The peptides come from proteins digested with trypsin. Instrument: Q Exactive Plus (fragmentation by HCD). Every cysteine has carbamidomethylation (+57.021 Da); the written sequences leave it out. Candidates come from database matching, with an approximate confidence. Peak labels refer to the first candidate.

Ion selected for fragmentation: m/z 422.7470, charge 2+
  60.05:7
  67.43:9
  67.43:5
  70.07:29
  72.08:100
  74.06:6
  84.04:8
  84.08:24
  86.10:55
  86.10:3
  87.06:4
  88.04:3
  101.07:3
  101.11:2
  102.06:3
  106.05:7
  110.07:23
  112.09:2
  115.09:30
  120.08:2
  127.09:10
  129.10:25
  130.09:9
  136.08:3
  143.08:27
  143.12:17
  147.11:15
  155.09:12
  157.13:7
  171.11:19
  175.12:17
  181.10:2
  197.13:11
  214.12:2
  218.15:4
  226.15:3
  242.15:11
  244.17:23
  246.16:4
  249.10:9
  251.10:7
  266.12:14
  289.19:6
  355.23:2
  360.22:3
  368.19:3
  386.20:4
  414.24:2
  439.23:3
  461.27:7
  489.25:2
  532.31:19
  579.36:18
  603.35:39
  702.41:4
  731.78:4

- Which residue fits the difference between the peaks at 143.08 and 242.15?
  Peak-to-peak difference 99.07; matches valine (V), residue mass 99.07.

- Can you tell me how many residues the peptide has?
  Residue count: 10.

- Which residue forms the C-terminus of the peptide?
  K (lysine).

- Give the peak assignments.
  y1 147.11, y2 218.15, y3 289.19, y4 360.22, y5 461.27, y6 532.31, y7 603.35, y8 702.41, b2 143.08, b3 242.15, y1-H2O 129.10, y1-NH3 130.09, a2 115.09, parent-NH3(2+) 414.24, internal AV-CO 143.12, internal AV 171.11, internal AAA 214.12, imm(V) 72.08, imm(T) 74.06, imm(K-NH3) 84.08, imm(K) 101.11

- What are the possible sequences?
  AAVAATAAAK
Confidence in the match: secure
Runners-up: none in contention

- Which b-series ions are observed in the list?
  b2 and b3.

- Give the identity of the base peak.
  Peak at m/z 72.08, assigned imm(V): the immonium ion of valine.